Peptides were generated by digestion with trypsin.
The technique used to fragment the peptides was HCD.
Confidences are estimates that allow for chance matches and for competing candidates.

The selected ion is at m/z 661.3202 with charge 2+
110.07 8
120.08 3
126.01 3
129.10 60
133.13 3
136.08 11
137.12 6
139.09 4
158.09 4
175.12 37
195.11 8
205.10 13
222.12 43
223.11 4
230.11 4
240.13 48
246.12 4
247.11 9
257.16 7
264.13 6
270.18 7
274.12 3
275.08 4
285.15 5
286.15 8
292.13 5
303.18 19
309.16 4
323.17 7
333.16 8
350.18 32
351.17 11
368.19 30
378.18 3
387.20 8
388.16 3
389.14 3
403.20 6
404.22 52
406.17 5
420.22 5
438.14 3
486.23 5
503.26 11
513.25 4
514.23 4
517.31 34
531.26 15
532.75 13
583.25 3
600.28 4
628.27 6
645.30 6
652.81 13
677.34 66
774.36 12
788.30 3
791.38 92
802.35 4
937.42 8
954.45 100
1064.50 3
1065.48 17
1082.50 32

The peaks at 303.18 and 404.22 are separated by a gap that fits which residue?
With a residue mass of 101.05, threonine (T) matches the gap of 101.04.

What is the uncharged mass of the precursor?
Subtract 1.00728 from the m/z and multiply the result by 2: 1320.626 Da.

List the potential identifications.
[Gln->pyro-Glu]-QKQYNC[Carbamidomethyl]LTQR
Assignment confidence: 0.99

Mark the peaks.
ion	m/z
immonium Y	136.08
y1-NH3	158.09
y1	175.12
b2-H2O	222.12
b2-NH3	223.11
internal-TQ	230.11
b2	240.13
internal-KQ	257.16
internal-QY-CO	264.13
internal-C[Carbamidomethyl]L	274.12
internal-NC[Carbamidomethyl]	275.08
y2-NH3	286.15
internal-QY	292.13
y2	303.18
b3-H2O	350.18
b3-NH3	351.17
b3	368.19
y3-NH3	387.20
internal-NC[Carbamidomethyl]L	388.16
y3	404.22
internal-QYN	406.17
internal-KQY	420.22
internal-YNC[Carbamidomethyl]	438.14
a4	503.26
b4-H2O	513.25
b4-NH3	514.23
y4	517.31
b4	531.26
y8-H2O++	532.75
b5-NH3	628.27
b5	645.30
parent-NH3++	652.81
y5	677.34
y6-NH3	774.36
b6-NH3	788.30
y6	791.38
y7-NH3	937.42
y7	954.45
y8-H2O	1064.50
y8-NH3	1065.48
y8	1082.50